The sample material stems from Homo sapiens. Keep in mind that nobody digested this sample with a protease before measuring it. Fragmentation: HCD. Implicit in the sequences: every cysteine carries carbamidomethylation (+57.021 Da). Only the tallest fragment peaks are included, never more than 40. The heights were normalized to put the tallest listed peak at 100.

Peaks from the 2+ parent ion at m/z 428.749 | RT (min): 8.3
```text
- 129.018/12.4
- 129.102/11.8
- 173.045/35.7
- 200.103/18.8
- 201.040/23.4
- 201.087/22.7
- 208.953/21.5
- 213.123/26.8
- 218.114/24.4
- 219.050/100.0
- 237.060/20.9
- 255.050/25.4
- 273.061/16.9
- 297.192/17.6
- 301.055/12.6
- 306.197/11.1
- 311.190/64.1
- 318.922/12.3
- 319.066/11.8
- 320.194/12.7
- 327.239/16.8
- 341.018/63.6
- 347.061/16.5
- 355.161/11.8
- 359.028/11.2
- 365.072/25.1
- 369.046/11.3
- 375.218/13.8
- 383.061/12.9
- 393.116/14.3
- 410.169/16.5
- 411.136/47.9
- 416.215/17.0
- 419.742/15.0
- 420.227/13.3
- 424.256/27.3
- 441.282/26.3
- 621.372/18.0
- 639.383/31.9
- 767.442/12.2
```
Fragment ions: 218.11 is y2 +QA, 416.22 is y4 +PT, 327.24 is b3 +KVV, 441.28 is b4 +N, 639.38 is b6 +PT, 320.19 is b6++, 767.44 is b7 +Q, 200.10 is y2-H2O, 201.09 is y2-NH3, 424.26 is b4-NH3, 621.37 is b6-H2O, 311.19 is b6-H2O++, 375.22 is b7-H2O++, 419.74 is prec-H2O++
Suggested sequence: KVVNPTQA 0.99
Mods: none
Bonds covered: 4 of 7
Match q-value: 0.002
From protein: Alpha-1-antiproteinase (SERPINA1, P34955)
Precursor neutral mass: 855.483 Da